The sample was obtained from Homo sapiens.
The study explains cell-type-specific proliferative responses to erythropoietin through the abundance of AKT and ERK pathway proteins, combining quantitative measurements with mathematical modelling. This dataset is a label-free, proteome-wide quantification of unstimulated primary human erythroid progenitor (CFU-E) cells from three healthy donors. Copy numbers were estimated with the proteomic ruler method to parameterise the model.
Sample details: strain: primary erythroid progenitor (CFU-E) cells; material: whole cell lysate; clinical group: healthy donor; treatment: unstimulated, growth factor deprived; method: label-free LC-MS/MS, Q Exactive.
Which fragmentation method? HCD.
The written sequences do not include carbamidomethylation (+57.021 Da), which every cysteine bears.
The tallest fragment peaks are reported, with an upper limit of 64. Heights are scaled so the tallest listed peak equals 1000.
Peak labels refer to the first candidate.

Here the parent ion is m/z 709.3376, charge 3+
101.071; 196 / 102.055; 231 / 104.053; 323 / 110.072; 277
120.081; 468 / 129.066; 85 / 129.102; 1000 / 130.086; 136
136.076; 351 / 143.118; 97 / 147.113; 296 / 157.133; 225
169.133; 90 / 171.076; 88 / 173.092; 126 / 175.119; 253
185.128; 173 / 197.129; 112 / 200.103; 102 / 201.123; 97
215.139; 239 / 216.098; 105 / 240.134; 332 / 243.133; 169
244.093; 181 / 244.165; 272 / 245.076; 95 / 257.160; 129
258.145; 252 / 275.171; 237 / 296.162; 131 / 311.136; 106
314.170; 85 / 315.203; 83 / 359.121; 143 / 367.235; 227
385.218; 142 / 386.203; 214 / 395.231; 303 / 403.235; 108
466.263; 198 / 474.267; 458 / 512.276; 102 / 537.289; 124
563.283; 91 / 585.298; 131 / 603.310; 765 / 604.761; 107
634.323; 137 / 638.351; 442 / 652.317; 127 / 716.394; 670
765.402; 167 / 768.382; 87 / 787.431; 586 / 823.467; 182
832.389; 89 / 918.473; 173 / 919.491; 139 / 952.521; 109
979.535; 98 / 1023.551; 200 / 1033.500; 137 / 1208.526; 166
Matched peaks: 129.102 y1-H2O, 603.310 y5, 716.394 y6, 787.431 y7, 120.081 imm. F, 474.267 y4, 240.134 b2-H2O, 104.053 imm. M, 147.113 y1, 258.145 b2, 215.139 IE-CO internal, 275.171 y2, 102.055 a1, 157.133 AI-CO internal, 386.203 y3-NH3, 101.071 imm. Q, 244.093 NE internal, 185.128 AI internal, 918.473 y8, 243.133 IE internal, 1208.526 b10, 359.121 NED internal, 385.218 y7-H2O²⁺, 1033.500 y9, 130.086 y1-NH3, 296.162 AIE-H2O internal, 585.298 y5-H2O, 257.160 y2-H2O, 604.761 b10²⁺, 216.098 NE-CO internal, 200.103 AQ internal, 245.076 ED internal, 314.170 AIE internal
Possible identities:
#1 EKLM(+15.99)QGFNEDMAIEAQQK, near certain
Calculated mass: 2124.9820 Da
Error: +4.2 ppm
Intensity explained: 64%